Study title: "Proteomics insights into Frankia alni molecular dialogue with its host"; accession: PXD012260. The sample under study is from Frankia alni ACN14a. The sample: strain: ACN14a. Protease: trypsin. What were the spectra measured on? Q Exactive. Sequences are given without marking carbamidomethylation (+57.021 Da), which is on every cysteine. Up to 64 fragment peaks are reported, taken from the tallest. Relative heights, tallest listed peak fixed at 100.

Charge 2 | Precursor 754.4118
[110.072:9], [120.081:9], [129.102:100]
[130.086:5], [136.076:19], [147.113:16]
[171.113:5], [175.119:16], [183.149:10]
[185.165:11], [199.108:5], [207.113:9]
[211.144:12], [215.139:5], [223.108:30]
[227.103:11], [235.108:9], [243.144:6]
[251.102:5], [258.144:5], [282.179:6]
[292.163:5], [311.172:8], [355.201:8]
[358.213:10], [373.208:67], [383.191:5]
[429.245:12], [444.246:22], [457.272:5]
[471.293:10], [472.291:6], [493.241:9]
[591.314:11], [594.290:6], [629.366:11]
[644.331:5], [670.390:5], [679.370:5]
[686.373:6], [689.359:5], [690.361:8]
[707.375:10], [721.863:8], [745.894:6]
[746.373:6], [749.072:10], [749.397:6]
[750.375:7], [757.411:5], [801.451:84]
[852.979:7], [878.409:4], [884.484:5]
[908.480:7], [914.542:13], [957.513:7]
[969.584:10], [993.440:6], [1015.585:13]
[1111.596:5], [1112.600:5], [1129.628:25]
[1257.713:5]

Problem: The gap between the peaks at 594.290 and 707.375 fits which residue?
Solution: The spacing of 113.085 matches leucine or isoleucine (L/I), whose residue mass is 113.084.

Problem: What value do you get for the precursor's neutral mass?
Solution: 1506.809 Da; that is (m/z − 1.00728) times 2.

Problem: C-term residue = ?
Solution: The residue is lysine (K).

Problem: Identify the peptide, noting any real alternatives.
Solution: SYKNTIPLFAPEK
Estimated confidence: near certain

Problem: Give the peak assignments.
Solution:
129.102 y(1)-H2O
801.451 y(7)
373.208 y(3)
223.108 a(2)
1129.628 y(10)
444.246 y(4)
136.076 imm Y
147.113 y(1)
1015.585 y(9)
914.542 y(8)
211.144 int(IP)
227.103 int(PE)
591.314 y(5)
629.366 y(11)++
707.375 b(6)
183.149 int(IP-CO)
358.213 int(PLF)
120.081 imm F
493.241 b(4)
355.201 y(3)-H2O
745.894 p-NH3++
594.290 b(5)
243.144 int(KN)
689.359 b(6)-H2O
1257.713 y(11)
130.086 y(1)-NH3
1112.600 y(10)-NH3
292.163 int(YK)
251.102 b(2)
199.108 int(PE-CO)
215.139 int(TI)
258.144 y(2)-H2O

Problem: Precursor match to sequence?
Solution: The error is +0.5 ppm, given a calculated m/z of 754.4114.

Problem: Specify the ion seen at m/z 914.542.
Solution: The m/z 914.542 peak is y(8), meaning the last 8 residues (IPLFAPEK), charge 1+.

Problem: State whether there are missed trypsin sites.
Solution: Yes: after K3 (1 in all).

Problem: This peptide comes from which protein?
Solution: Tryptophan--tRNA ligase (trpS, Q0RCC0), residues 212 to 224.